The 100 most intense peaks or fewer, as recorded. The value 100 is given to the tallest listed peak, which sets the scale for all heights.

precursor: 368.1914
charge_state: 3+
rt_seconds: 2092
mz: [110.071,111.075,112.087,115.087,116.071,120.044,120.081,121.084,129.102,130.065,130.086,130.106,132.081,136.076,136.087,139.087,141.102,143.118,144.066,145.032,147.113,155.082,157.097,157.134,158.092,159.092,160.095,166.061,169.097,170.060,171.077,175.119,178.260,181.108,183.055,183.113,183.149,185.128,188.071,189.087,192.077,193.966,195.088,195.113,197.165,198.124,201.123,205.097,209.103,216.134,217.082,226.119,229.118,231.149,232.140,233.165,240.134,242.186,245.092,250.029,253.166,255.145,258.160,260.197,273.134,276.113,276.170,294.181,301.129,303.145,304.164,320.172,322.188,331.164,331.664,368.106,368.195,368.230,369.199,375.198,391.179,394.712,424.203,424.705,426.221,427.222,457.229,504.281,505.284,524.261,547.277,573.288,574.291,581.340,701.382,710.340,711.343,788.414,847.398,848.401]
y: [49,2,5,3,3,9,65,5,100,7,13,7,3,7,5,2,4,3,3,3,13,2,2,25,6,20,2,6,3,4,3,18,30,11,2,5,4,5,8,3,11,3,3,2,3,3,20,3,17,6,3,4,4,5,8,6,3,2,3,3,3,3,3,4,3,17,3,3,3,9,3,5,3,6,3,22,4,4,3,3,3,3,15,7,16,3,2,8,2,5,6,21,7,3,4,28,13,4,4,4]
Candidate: ALAHYRWW, very high, 99%
Modified residues: none | Monoisotopic mass: 1101.5508 Da | Precursor error: +1.4 ppm | Explained intensity: 24% | Cleavages seen: 6 of 7 | Protein: Small ribosomal subunit protein uS7m (MRPS7, Q9Y2R9) | Species: Homo sapiens | Residues the ladder does not order: A1-L2
What each peak is:
* 205.097 = y1
* 391.179 = y2
* 547.277 = y3
* 710.340 = y4
* 847.398 = y5
* 424.203 = y5(2+)
* 185.128 = b2
* 157.134 = a2
* 322.188 = internal-LAH
* 457.229 = internal-HYR
* 110.071 = immonium H
* 112.087 = immonium R-17
* 136.076 = immonium Y
* 159.092 = immonium W
* 111.075 = immonium H M+1
* 160.095 = immonium W M+1
* 424.705 = y5(2+) M+1
* 711.343 = y4 M+1
* 848.401 = y5 M+1

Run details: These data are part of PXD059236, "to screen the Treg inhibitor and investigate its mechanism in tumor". The sample material stems from Homo sapiens. The sample: strain: HEK293T expressing RUNX1-Clu-Myc; genotype: overexpression of RUNX1-Clu-Myc; treatment: MG132 then Lanatoside C; dose: MG132 5 µM; time: MG132 1 h, then Lanatoside C 6 h. Enzyme used for proteolysis: trypsin. Instrument = Orbitrap Fusion Lumos; fragmentation = HCD.